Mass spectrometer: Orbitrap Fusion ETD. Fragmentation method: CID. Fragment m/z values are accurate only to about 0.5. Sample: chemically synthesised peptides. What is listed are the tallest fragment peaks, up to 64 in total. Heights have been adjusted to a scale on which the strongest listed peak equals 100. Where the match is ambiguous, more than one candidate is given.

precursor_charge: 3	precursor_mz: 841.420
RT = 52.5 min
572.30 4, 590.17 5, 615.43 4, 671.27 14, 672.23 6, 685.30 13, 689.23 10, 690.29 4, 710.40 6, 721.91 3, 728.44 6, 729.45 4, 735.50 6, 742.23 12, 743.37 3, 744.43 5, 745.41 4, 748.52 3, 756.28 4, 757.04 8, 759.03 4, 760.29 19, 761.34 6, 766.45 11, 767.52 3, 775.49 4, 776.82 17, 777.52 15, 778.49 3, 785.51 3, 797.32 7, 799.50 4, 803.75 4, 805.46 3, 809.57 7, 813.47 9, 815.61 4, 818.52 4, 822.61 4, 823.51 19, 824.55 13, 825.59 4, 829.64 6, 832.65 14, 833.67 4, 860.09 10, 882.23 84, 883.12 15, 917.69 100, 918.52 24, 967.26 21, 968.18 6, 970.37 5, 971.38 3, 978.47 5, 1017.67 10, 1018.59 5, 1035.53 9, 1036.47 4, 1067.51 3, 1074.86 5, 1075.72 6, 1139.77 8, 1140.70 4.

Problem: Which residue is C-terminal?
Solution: Arginine [R].

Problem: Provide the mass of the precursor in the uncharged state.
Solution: Evaluating 3 × (m/z − 1.00728) gives 2521.238 Da.

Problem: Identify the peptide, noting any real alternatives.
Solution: DEEDTVAPLPGHLLGPDPYALFR
Reliability: 99%

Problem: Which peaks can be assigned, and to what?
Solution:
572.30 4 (none), 590.17 5 (b5), 615.43 4 (none), 671.27 14 (b6-H2O), 672.23 6 (b6-H2O+i), 685.30 13 (none), 689.23 10 (b6), 690.29 4 (b6+i), 710.40 6 (none), 721.91 3 (none), 728.44 6 (none), 729.45 4 (none), 735.50 6 (none), 742.23 12 (b7-H2O), 743.37 3 (b7-H2O+i), 744.43 5 (none), 745.41 4 (none), 748.52 3 (none), 756.28 4 (none), 757.04 8 (none), 759.03 4 (none), 760.29 19 (b7), 761.34 6 (b7+i), 766.45 11 (y6), 767.52 3 (y6+i), 775.49 4 (none), 776.82 17 (y14²⁺), 777.52 15 (none), 778.49 3 (none), 785.51 3 (none), 797.32 7 (none), 799.50 4 (none), 803.75 4 (none), 805.46 3 (none), 809.57 7 (none), 813.47 9 (none), 815.61 4 (none), 818.52 4 (none), 822.61 4 (none), 823.51 19 (none), 824.55 13 (none), 825.59 4 (none), 829.64 6 (none), 832.65 14 (none), 833.67 4 (none), 860.09 10 (none), 882.23 84 (y16²⁺), 883.12 15 (none), 917.69 100 (y17²⁺), 918.52 24 (none), 967.26 21 (y18²⁺), 968.18 6 (none), 970.37 5 (b9), 971.38 3 (b9+i), 978.47 5 (y8), 1017.67 10 (y19²⁺), 1018.59 5 (none), 1035.53 9 (y9), 1036.47 4 (y9+i), 1067.51 3 (b10), 1074.86 5 (none), 1075.72 6 (none), 1139.77 8 (none), 1140.70 4 (none).